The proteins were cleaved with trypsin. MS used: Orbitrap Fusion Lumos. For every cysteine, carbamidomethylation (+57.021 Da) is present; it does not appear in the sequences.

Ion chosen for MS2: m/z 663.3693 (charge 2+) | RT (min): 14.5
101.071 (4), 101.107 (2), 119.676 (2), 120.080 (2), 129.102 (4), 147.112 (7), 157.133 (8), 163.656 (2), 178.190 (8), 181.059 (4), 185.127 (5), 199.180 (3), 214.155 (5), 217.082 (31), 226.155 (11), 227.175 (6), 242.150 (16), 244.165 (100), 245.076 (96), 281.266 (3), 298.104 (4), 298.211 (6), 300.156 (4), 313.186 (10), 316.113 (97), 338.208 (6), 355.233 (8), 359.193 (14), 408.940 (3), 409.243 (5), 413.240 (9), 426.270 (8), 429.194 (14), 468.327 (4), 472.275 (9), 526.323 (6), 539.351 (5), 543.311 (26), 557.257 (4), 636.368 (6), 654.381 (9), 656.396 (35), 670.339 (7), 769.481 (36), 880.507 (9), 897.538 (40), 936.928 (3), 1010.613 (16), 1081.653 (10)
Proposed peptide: DEALQILALDPK
Est. probability: 99%
Chemical formula: C59H100N14O20 | Mass error: +0.2 ppm | Observed mass: 1324.724 Da | Order not fixed by the main ion series: D1-E2
Annotation: {"immonium Q": 101.07, "immonium K": 101.11, "y1-H2O+": 129.10, "y1+": 147.11, "int. AL-CO": 157.13, "int. AL": 185.13, "int. IL-CO": 199.18, "int. LQ-CO": 214.16, "a2+": 217.08, "y2-H2O+": 226.16, "int. IL": 227.18, "int. LQ": 242.15, "y2+": 244.17, "b2+": 245.08, "b3-H2O+": 298.10, "int. ILA": 298.21, "int. ALD": 300.16, "int. ALQ": 313.19, "b3+": 316.11, "int. LQI": 355.23, "y3+": 359.19, "int. LALD": 413.24, "int. ALQI": 426.27, "b4+": 429.19, "y4+": 472.28, "y5+": 543.31, "b5+": 557.26, "y6+": 656.40, "b6+": 670.34, "y7+": 769.48, "y8-NH3+": 880.51, "y8+": 897.54, "y9+": 1010.61, "y10+": 1081.65}